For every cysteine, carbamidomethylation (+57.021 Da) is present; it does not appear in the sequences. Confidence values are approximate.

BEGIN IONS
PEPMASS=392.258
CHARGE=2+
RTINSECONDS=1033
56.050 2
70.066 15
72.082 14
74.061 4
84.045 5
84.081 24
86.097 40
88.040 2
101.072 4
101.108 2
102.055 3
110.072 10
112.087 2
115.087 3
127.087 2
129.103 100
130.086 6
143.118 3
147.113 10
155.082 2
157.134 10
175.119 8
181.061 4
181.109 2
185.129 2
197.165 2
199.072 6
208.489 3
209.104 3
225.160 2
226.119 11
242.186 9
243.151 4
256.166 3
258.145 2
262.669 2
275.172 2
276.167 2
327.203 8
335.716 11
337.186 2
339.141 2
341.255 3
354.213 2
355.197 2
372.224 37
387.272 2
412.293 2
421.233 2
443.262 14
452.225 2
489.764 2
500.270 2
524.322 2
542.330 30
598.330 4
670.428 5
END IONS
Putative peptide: LKVAPQK
Assignment confidence: 0.70
Lower-ranked matches: IKVAPQK (confidence 0.30)
Mass alone cannot separate the I and L versions.
Measured neutral mass: 782.501 Da
Peak assignments, taking the likeliest candidate: 70.07 immonium P | 72.08 immonium V | 84.05 immonium Q-NH3 | 84.08 immonium K-NH3 | 86.10 immonium L/I | 101.07 immonium Q | 101.11 immonium K | 129.10 y1-H2O | 130.09 y1-NH3 | 147.11 y1 | 225.16 b2-NH3 | 226.12 int PQ | 242.19 b2 | 258.15 y2-NH3 | 275.17 y2 | 327.20 y6-NH3^2+ | 335.72 y6^2+ | 341.26 b3 | 354.21 y3-H2O | 355.20 y3-NH3 | 372.22 y3 | 412.29 b4 | 443.26 y4 | 542.33 y5 | 670.43 y6

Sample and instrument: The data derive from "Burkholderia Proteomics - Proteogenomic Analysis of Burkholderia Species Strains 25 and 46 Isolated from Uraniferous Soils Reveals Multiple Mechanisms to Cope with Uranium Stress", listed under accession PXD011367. Taxon: Burkholderia sp. H5.7(2011). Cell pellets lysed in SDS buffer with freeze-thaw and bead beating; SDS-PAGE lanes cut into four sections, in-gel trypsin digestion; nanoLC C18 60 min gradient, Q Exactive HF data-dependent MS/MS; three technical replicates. Protease: trypsin.